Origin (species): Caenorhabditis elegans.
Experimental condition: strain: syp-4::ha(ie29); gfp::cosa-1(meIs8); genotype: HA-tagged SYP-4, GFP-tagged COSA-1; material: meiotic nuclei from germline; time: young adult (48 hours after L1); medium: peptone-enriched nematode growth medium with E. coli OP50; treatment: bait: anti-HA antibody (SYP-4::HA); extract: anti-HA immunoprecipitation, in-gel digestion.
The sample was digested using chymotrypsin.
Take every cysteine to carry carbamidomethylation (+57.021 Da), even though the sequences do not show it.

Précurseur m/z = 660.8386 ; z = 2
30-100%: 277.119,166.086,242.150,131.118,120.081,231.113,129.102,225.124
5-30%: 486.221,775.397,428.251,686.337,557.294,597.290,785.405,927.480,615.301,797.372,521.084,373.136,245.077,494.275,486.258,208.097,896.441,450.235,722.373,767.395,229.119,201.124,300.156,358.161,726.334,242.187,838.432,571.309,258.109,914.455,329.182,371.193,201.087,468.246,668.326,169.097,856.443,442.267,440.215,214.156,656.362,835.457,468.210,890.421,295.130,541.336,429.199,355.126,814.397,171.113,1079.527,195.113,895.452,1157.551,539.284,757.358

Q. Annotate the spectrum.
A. y1 +F = 166.086 | y2 +E = 295.130 | y6 = 722.373 | y7 +L = 835.457 | y9 +ED = 1079.527 | b2 +IQ = 242.150 | b3 +E = 371.193 | b4 +D = 486.221 | b7 +LKE = 856.443 | b8 +A = 927.480 | y2-H2O = 277.119 | b2-NH3 = 225.124 | b4-H2O = 468.210 | b7-H2O = 838.432 | a2 = 214.156 | AV internal = 171.113 | EA internal = 201.087 | DL-CO internal = 201.124 | DL internal = 229.119 | LK internal = 242.187 | ED internal = 245.077 | QE internal = 258.109 | EAV internal = 300.156 | KEA internal = 329.182 | QED-H2O internal = 355.126 | EDL internal = 358.161 | QED internal = 373.136 | KEAV internal = 428.251 | EAVE internal = 429.199 | LKEA internal = 442.267 | EDLK internal = 486.258 | Imm-F = 120.081

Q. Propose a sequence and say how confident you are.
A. IQEDLKEAVEF - firm, 99%

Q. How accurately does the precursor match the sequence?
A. Error +1.3 ppm vs. calculated m/z 660.8377.

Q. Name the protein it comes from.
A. ATP synthase F(0) complex subunit B2, mitochondrial (asb-2, Q19126), residues 192 to 202.

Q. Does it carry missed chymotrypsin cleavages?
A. 1 missed, following L5.

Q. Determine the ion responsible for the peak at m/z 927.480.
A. m/z 927.480 is assigned as b8, that is, the first 8 residues (IQEDLKEA), charge 1+.